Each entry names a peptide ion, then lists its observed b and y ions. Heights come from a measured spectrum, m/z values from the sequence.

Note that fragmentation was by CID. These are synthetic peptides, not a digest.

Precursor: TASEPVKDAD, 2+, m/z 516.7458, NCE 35
(173.092 13) <b2>
(205.082 3) <y2>
(260.124 3) <b3>
(320.109 3) <y3>
(322.666 12) <y6^2>
(357.195 3) <b7^2>
(387.187 1) <y7^2>
(389.167 28) <b4>
(414.709 7) <b8^2>
(430.703 21) <y8^2>
(448.204 8) <y4>
(450.227 59) <b9^2>
(466.222 7) <y9^2>
(486.219 18) <b5>
(547.272 3) <y5>
(585.288 10) <b6>
(644.325 100) <y6>
(713.383 6) <b7>
(773.368 12) <y7>
(828.410 8) <b8>
(860.400 68) <y8>
(899.447 29) <b9>

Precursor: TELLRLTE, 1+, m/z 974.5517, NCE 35
(344.182 9) <b3>
(457.266 6) <b4>
(518.293 3) <y4>
(631.377 2) <y5>
(726.451 2) <b6>
(744.461 100) <y6>
(827.499 4) <b7>
(873.504 2) <y7>

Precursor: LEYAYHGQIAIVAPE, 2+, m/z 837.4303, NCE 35
(245.113 26) <y2>
(316.150 15) <y3>
(415.219 8) <y4>
(417.693 2) <b7^2>
(477.234 3) <b4>
(517.785 1) <y10^2>
(528.303 6) <y5>
(538.264 1) <b9^2>
(573.783 4) <b10^2>
(599.340 5) <y6>
(630.325 13) <b11^2>
(634.835 2) <y12^2>
(640.298 8) <b5>
(679.859 20) <b12^2>
(712.424 3) <y7>
(715.377 46) <b13^2>
(716.367 14) <y13^2>
(763.904 22) <b14^2>
(777.357 3) <b6>
(780.888 33) <y14^2>
(962.437 3) <b8>
(1034.563 2) <y10>
(1075.521 7) <b9>
(1146.558 13) <b10>
(1197.626 1) <y11>
(1259.642 22) <b11>
(1358.710 35) <b12>
(1429.747 100) <b13>
(1431.727 44) <y13>

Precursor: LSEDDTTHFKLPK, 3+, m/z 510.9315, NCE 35
(201.123 8) <b2>
(244.166 2) <y2>
(357.250 1) <y3>
(435.763 1) <y7^2>
(485.345 2) <y4>
(486.287 9) <y8^2>
(543.801 3) <y9^2>
(560.220 1) <b5>
(601.314 10) <y10^2>
(632.413 1) <y5>
(644.314 2) <b11^2>
(665.836 100) <y11^2>
(692.841 5) <b12^2>
(709.352 90) <y12^2>

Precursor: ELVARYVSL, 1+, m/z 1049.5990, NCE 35
(342.202 4) <b3>
(413.239 3) <b4>
(481.266 1) <y4>
(569.341 38) <b5>
(637.367 8) <y5>
(708.404 8) <y6>
(732.404 12) <b6>
(807.472 12) <y7>
(831.472 18) <b7>
(918.504 63) <b8>
(920.556 100) <y8>

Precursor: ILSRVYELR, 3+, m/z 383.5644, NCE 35
(227.175 8) <b2>
(288.203 3) <y2>
(417.246 1) <y3>
(418.243 1) <y6^2>
(461.759 100) <y7^2>
(518.301 23) <y8^2>

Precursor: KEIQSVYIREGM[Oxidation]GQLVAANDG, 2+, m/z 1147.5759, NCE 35
(447.183 7) <y5>
(499.287 5) <b4>
(546.252 7) <y6>
(586.320 2) <b5>
(623.843 2) <b10^2>
(659.336 5) <y7>
(667.312 5) <y13^2>
(685.388 10) <b6>
(725.872 5) <b12^2>
(787.394 2) <y8>
(805.386 5) <y15^2>
(818.412 7) <b14^2>
(844.416 7) <y9>
(848.451 10) <b7>
(854.920 17) <y16^2>
(874.954 21) <b15^2>
(898.436 5) <y17^2>
(924.488 48) <b16^2>
(960.006 55) <b17^2>
(961.535 21) <b8>
(962.465 5) <y18^2>
(991.451 5) <y10>
(995.525 31) <b18^2>
(1019.007 5) <y19^2>
(1048.473 5) <y11>
(1052.546 21) <b19^2>
(1083.528 24) <y20^2>
(1110.060 100) <b20^2>
(1117.636 21) <b9>
(1177.515 2) <y12>
(1246.679 17) <b10>
(1303.700 5) <b11>
(1333.616 21) <y13>
(1446.701 12) <y14>
(1450.736 10) <b12>
(1507.757 5) <b13>
(1609.764 26) <y15>
(1635.816 10) <b14>
(1708.832 2) <y16>
(1748.900 10) <b15>
(1795.864 10) <y17>
(1847.968 10) <b16>
(1923.923 2) <y18>

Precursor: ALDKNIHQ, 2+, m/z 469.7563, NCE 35
(147.076 27) <y1>
(185.128 19) <b2>
(284.135 29) <y2>
(300.155 10) <b3>
(320.182 9) <y5^2>
(328.192 1) <b6^2>
(377.696 45) <y6^2>
(397.219 69) <y3>
(428.250 5) <b4>
(434.238 25) <y7^2>
(511.262 26) <y4>
(542.293 7) <b5>
(639.357 25) <y5>
(655.377 21) <b6>
(754.384 67) <y6>
(792.436 100) <b7>

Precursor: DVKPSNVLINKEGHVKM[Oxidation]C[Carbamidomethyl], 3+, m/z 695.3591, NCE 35
(326.084 2) <y2>
(454.179 2) <y3>
(553.247 2) <y4>
(559.758 3) <y9^2>
(616.300 2) <y10^2>
(641.325 4) <b6>
(669.375 5) <b12^2>
(672.842 2) <y11^2>
(740.394 2) <b7>
(747.328 3) <y6>
(766.415 2) <b14^2>
(779.397 2) <y13^2>
(815.949 4) <b15^2>
(822.913 4) <y14^2>
(853.478 2) <b8>
(871.440 100) <y15^2>
(876.370 2) <y7>
(879.997 7) <b16^2>
(935.487 8) <y16^2>
(953.514 2) <b17^2>
(1118.508 2) <y9>